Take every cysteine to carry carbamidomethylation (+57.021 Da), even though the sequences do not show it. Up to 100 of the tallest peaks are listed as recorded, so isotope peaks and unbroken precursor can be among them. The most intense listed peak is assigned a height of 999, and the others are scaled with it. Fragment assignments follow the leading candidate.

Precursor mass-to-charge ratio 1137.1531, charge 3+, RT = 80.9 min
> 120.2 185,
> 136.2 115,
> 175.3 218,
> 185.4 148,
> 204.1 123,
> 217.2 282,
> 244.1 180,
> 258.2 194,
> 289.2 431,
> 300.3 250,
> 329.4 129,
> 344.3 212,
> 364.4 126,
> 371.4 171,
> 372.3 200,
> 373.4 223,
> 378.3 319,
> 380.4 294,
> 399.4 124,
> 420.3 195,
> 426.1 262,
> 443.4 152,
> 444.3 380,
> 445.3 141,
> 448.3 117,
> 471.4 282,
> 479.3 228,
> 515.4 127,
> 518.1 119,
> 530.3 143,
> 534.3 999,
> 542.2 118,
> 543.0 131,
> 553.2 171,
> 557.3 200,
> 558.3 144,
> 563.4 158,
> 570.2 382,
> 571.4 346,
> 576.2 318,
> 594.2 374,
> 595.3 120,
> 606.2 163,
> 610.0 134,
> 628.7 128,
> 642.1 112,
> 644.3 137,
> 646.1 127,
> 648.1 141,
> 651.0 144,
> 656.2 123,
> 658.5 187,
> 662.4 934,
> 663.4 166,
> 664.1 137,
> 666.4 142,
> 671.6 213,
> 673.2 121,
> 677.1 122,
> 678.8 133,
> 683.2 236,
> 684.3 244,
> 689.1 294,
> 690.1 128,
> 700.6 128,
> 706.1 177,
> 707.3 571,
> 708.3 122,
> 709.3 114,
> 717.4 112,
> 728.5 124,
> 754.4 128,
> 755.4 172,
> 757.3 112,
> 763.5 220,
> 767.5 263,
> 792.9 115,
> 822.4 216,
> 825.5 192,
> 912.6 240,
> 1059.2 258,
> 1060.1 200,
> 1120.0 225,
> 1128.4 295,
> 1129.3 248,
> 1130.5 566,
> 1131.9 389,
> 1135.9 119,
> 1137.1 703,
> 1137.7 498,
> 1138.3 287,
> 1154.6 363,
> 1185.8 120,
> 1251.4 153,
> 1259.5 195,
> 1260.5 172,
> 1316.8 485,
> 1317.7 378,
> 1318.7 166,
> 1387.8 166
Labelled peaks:
175.3,y1+
289.2,y2+
420.3,y3+
534.3,y4+
662.4,y5+
825.5,y6+
912.6,y7+
1130.5,y9+
1259.5,y10+
1316.8,y11+
1387.8,y12+
1185.8,y21++
217.2,b2+
364.4,b3+
479.3,b4+
594.2,b5+
707.3,b6+
822.4,b7+
1154.6,b10+
1251.4,b11+
576.2,b5-H2O+
120.2,imm(F)
136.2,imm(Y)
595.3,b5+ isotope
663.4,y5+ isotope
708.3,b6+ isotope
1260.5,y10+ isotope
1317.7,y11+ isotope
Best candidate: SEFDDIDMSNPNCVVIADAGEAFSYQNMNR
Assignment confidence: confident, 99%
Lower-ranked matches: nothing close
Calculated mass: 3408.4333 Da
Error: +1.2 ppm
From protein: Phospholysine phosphohistidine inorganic pyrophosphate phosphatase (Lhpp, Q9D7I5)
Precursor neutral mass: 3408.437 Da

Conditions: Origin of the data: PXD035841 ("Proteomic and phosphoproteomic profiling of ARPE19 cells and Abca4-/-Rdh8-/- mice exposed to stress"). Organisms in this study: Homo sapiens and Mus musculus. Sample details: genotype: Abca4-/-Rdh8-/- double knockout; material: retina. Cleavage enzyme: trypsin. Instrument and fragmentation method: Orbitrap Fusion Lumos, HCD. Expect fragment mass errors of up to 0.5 m/z.